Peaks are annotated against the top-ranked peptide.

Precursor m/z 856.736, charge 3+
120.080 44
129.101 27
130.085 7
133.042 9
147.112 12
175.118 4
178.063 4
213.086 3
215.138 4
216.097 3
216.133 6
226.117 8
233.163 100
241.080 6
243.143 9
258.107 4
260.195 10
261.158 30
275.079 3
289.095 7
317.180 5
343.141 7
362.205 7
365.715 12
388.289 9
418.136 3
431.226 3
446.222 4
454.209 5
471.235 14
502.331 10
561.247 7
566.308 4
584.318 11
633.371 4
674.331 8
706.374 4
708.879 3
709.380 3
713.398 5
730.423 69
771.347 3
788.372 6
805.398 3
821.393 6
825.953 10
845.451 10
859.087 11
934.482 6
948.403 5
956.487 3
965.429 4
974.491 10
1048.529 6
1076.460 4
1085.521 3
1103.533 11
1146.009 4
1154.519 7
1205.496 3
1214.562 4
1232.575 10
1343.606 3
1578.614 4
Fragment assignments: y(1)+ +K 147.11 | y(2)+ +L 260.20 | y(3)+ +K 388.29 | y(4)+ +N 502.33 | y(5)+ +M 633.37 | y(6)+ +P 730.42 | y(6)++ 365.72 | y(7)+ +D 845.45 | y(8)+ +E 974.49 | y(9)+ +E 1103.53 | y(10)+ +E 1232.58 | y(19)++ 1154.52 | b(2)+ +FI 261.16 | b(3)+ +T 362.21 | b(6)+ +SKE 706.37 | b(7)+ +D 821.39 | b(8)+ +L 934.48 | b(9)+ +N 1048.53 | y(1)-H2O+ 129.10 | y(1)-NH3+ 130.09 | y(6)-NH3+ 713.40 | y(8)-H2O+ 956.49 | y(9)-H2O+ 1085.52 | y(10)-H2O+ 1214.56 | y(11)-NH3+ 1343.61 | b(4)-H2O+ 431.23 | a(2)+ 233.16 | int(DP) 213.09 | int(IT) 215.14 | int(SK) 216.13 | int(NK) 243.14 | int(QE) 258.11 | int(NC[+57.0215]) 275.08 | int(C[+57.0215]Q) 289.10 | int(TSK) 317.18 | int(PMN) 343.14 | int(C[+57.0215]QE) 418.14 | int(TSKE) 446.22 | int(PMNK) 471.24 | int(PMNKL) 584.32 | Imm-F 120.08 | Imm-C(cam) 133.04
Matches:
1. FITSKEDLNC[+57.0215]QEEEDPMNKLK (99%)
PTMs: carbamidomethylation on C10 | Elemental formula: C108H174N28O40S2 | Bond coverage: 16 of 20 | Protein match: Eukaryotic translation initiation factor 3 subunit G (EIF3G, O75821) | Location: 130-150 | Precursor neutral mass: 2567.186 Da

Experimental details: The biological material was derived from Homo sapiens. The sample: clinical group: histologically normal; time: fetal; material: liver; extract: basic reversed-phase peptide fractionation; method: basic reversed-phase fractionation, LTQ Orbitrap Elite; fraction: 03. MS/MS fragmentation: HCD.